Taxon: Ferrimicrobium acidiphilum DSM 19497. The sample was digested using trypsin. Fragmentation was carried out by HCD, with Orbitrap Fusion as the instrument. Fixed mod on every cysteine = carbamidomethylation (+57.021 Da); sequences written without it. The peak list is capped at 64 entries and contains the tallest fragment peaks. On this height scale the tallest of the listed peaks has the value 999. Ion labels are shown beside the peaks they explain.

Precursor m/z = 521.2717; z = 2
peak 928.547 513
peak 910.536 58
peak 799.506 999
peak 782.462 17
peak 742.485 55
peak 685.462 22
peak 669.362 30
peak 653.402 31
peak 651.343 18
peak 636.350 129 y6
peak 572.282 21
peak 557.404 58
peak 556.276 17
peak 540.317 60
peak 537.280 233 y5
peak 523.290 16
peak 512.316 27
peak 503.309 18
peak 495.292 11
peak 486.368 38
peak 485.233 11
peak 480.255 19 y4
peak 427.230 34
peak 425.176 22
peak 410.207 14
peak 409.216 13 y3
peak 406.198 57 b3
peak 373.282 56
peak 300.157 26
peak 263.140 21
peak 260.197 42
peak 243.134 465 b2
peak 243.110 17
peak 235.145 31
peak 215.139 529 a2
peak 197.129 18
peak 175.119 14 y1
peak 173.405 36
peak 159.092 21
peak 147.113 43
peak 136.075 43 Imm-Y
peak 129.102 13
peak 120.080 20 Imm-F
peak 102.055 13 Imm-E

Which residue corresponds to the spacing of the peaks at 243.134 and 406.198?
The gap comes to 163.064. The residue that fits is tyrosine (Y), residue mass 163.063.

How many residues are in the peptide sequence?
Residues: 9.

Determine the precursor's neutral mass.
The value is 1040.529 Da, the product of (m/z − 1.00728) and 2.

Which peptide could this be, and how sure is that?
LEYVGASFR (0.99)

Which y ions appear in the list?
y1, y3, y4, y5 and y6.